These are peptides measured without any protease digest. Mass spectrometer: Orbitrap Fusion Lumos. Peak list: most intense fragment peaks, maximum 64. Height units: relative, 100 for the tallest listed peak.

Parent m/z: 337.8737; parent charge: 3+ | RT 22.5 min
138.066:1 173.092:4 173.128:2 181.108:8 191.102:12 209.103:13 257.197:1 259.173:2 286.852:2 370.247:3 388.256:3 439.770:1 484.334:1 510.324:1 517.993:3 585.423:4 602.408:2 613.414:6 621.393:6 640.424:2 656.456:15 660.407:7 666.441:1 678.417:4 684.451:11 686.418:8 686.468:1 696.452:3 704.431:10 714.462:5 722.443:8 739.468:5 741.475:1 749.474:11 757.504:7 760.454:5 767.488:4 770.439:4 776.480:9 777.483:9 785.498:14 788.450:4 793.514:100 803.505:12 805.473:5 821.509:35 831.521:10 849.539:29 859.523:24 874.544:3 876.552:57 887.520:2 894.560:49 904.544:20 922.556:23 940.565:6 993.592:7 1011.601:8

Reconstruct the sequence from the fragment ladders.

Converting the precursor at m/z 337.8737 (3+) to neutral mass gives 1010.599 Da.

The y ladder begins at 19.018 (water plus a proton) and is read from the C-terminus:
y2 191.102: +172.084 = maybe A + T; order not shown
y(n) 803.505: +612.403 = a gap of unknown composition
y(n) 874.544: +71.039 = A
Gap between the last y ion and the whole peptide (MH+): 137.06 = H

For the b series, read from the N-terminus and start from a proton (1.007):
b2 209.103: +208.096 = maybe A + H; order not shown
b(n) 621.393: +412.290 = a gap of unknown composition
b(n) 722.443: +101.050 = T
b(n) 821.509: +99.066 = V
b(n) 922.556: +101.047 = T
MH+ - H2O - last b ion: 71.04 = A

Sequence with mass gaps: HA(412.290 Da)TVTA.

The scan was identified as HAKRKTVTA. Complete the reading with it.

KRK accounts for the 412.290 gap (calc. 412.291).
Peptide mass: 1010.599 Da (calculated).

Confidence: almost certain
Assigned peaks: 173.092 [y2-H2O] | 181.108 [a2] | 191.102 [y2] | 209.103 [b2] | 484.334 [int(AKRK)] | 621.393 [b5] | 704.431 [b6-H2O] | 722.443 [b6] | 785.498 [y7-H2O] | 793.514 [a7] | 803.505 [y7] | 821.509 [b7] | 874.544 [y8] | 894.560 [a8] | 904.544 [b8-H2O] | 922.556 [b8] | 1011.601 [p]